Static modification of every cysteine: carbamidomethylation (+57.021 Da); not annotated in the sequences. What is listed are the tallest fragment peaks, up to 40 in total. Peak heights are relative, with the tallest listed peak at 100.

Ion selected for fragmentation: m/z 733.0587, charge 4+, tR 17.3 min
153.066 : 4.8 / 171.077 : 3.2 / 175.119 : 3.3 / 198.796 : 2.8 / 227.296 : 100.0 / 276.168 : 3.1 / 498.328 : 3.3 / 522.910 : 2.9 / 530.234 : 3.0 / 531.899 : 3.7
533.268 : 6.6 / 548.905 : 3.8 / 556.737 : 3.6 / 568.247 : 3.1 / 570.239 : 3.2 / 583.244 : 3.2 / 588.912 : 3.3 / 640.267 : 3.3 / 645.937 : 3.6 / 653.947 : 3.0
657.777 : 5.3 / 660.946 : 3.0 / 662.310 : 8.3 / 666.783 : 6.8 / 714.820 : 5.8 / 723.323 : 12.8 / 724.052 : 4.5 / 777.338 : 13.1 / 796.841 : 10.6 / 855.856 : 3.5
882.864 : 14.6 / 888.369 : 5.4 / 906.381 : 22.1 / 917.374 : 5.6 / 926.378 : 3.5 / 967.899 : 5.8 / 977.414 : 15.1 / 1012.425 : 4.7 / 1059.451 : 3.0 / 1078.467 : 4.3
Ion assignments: 175.119 y1 | 276.168 y2 | 533.268 y4 | 662.310 y5 | 777.338 y6 | 906.381 y7 | 977.414 y8 | 1078.467 y9 | 1059.451 b8 | 530.234 b8²⁺ | 666.783 b11²⁺ | 723.323 b12²⁺ | 796.841 b13²⁺ | 882.864 b15²⁺ | 588.912 b15³⁺ | 926.378 b16²⁺ | 1012.425 b18²⁺ | 888.369 y7-H2O | 657.777 b11-H2O²⁺ | 917.374 b16-H2O²⁺ | 967.899 b17-H2O²⁺
Best match: KREEEEEEEGSIM[+15.9949]N[+0.9840]GSTAEDEEQTR
Confidence: 95%
Alternative assignments: -
PTMs: oxidation on M13 and deamidation on N14
Calculated mass: 2928.2051 Da
Bond coverage: 13 of 24
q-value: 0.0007
Source protein: Nexilin (NEXN, Q0ZGT2)
Location: 554-578
Measured neutral mass: 2928.206 Da

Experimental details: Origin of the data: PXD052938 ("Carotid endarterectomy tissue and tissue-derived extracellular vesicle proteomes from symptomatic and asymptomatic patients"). Taxon: Homo sapiens. For digestion, trypsin was used. How were the spectra acquired? On Orbitrap Exploris 480, using HCD.